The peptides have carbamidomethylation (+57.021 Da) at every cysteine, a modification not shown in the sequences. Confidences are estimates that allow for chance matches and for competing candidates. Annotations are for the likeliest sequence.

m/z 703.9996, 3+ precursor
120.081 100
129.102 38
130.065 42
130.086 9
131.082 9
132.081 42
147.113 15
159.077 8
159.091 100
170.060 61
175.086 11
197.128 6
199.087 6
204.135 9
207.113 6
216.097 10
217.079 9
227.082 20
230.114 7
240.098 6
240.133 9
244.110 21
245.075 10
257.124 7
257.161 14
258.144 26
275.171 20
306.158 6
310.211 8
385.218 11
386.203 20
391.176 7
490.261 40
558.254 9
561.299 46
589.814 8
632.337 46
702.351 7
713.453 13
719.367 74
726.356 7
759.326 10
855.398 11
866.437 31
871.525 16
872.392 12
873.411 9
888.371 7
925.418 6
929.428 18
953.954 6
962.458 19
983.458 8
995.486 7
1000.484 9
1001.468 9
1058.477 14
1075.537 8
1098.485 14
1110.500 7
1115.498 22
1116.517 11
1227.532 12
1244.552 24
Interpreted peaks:
| m/z | ion |
|---|---|
| 147.113 | y1+ +K |
| 275.171 | y2+ +Q |
| 490.261 | y4+ +SQ |
| 561.299 | y5+ +A |
| 632.337 | y6+ +A |
| 719.367 | y7+ +S |
| 866.437 | y8+ +F |
| 995.486 | y9+ +E |
| 1110.500 | y10+ +D |
| 962.458 | y17++ |
| 244.110 | b2+ +WG |
| 1000.484 | b8+ |
| 1115.498 | b9+ +D |
| 558.254 | b9++ |
| 1244.552 | b10+ +E |
| 129.102 | y1-H2O+ |
| 130.086 | y1-NH3+ |
| 257.161 | y2-H2O+ |
| 258.144 | y2-NH3+ |
| 385.218 | y3-H2O+ |
| 386.203 | y3-NH3+ |
| 953.954 | y17-NH3++ |
| 726.356 | b6-NH3+ |
| 855.398 | b7-NH3+ |
| 983.458 | b8-NH3+ |
| 1098.485 | b9-NH3+ |
| 1227.532 | b10-NH3+ |
| 131.082 | internal-SA-CO |
| 159.077 | internal-SA |
| 216.097 | internal-SQ |
| 230.114 | internal-SAA |
| 245.075 | internal-DE |
| 257.124 | internal-QQ |
| 120.081 | Imm-F |
| 159.091 | Imm-W |
Call: WGLTREEQDEFSAASQQK
Estimated confidence: secure
Mods: none
Precursor error: +0.3 ppm
Explained intensity: 67%
Backbone bonds with an ion: 11 of 17
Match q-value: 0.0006
Precursor neutral mass: 2108.977 Da

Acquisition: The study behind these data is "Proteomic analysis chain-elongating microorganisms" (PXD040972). The sample: organism: Clostridium kluyveri-dominated enrichment culture; material: cell pellet; medium: mineral medium. Proteolytic enzyme: trypsin. Instrument = Q Exactive; fragmentation = HCD.